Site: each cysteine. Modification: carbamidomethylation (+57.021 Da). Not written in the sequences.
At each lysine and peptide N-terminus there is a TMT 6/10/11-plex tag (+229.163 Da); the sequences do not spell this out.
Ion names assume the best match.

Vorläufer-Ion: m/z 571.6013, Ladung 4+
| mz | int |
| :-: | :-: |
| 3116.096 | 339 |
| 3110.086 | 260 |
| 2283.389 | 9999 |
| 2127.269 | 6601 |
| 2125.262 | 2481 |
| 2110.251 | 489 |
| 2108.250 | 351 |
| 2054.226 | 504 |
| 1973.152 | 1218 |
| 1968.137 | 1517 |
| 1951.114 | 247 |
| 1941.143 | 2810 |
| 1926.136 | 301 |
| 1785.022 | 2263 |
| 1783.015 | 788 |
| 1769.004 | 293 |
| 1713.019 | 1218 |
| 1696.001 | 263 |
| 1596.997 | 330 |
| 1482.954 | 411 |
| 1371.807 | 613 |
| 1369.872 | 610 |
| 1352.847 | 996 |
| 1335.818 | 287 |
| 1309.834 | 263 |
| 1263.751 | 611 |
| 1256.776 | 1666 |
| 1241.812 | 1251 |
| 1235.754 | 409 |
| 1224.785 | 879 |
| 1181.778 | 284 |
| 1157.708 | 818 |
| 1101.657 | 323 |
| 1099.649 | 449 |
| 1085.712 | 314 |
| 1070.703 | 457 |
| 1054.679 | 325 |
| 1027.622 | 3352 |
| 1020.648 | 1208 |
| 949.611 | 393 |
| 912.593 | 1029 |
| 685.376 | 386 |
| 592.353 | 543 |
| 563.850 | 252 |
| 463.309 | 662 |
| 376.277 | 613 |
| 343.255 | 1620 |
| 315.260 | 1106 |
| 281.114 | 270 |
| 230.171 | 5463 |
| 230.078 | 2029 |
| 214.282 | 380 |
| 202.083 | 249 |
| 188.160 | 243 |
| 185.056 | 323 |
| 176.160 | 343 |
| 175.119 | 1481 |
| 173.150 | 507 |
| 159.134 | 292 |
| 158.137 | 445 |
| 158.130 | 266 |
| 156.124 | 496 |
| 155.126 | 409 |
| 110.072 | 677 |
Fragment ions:
376.277 → y1
463.309 → y2
592.353 → y3
949.611 → y4
1020.648 → y5
1157.708 → y6
1256.776 → y7
1371.807 → y8
1941.143 → y11
343.255 → b1
912.593 → b4
1027.622 → b5
563.850 → b6²⁺
1263.751 → b7
315.260 → a1
1235.754 → a7
2283.389 → p
685.376 → int(PKDD)
110.072 → Imm-H
230.171 → cleaved tag
Leading candidate: LPKDDVHAKESK, very high
Precursor error: -0.4 ppm
Share of listed intensity explained: 50%
From protein: DNA-dependent protein kinase catalytic subunit (PRKDC, P78527)
Species: Homo sapiens
Residues the ladder does not order: P2-D4

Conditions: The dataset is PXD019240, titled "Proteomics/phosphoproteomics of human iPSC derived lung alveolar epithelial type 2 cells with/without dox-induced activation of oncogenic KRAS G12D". Sample: Homo sapiens. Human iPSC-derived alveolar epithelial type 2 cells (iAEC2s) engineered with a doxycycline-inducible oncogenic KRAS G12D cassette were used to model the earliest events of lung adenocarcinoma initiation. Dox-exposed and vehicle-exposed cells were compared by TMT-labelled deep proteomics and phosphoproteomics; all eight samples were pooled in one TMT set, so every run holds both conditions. Sample conditions: strain: iPSC line with NKX2-1 GFP and SFTPC tdTomato reporters; material: iPSC-derived alveolar epithelial type 2 cells; genotype: doxycycline-inducible KRAS G12D in AAVS1; extract: whole proteome; tmt mix: doxycycline vs vehicle. The protease used was trypsin. The instrument in this experiment was Q Exactive HF-X. Where isotope peaks gave a fragment's charge, it was converted to its singly charged m/z.